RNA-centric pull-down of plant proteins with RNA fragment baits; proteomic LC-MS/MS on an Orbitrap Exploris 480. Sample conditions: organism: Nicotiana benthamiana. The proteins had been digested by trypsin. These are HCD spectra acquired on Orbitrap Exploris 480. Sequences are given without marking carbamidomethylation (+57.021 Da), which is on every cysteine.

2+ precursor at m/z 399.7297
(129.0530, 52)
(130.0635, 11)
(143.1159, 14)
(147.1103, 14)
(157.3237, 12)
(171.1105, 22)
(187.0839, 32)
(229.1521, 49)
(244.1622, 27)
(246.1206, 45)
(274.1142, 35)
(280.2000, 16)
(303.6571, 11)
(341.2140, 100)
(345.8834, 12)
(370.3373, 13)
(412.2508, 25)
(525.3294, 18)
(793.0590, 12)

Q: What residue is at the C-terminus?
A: Lysine [K].

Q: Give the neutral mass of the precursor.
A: With 1.00728 as the proton mass, (m/z − 1.00728) × 2 = 797.445 Da.

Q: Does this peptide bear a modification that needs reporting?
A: No, there is none to report.

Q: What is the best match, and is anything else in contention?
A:
1. SWIAPPK - 99%

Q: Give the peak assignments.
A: {"147.1103": "y1", "244.1622": "y2", "341.2140": "y3", "412.2508": "y4", "525.3294": "y5", "274.1142": "b2", "246.1206": "a2"}

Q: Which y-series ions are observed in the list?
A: y1, y2, y3, y4 and y5.

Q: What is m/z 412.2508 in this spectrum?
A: You are looking at y4 at m/z 412.2508, which corresponds to the last 4 residues (APPK), charge 1+.

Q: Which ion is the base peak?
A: Ion y3 is the peak at m/z 341.2140: the last 3 residues (PPK), charge 1+.

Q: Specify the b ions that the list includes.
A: b2.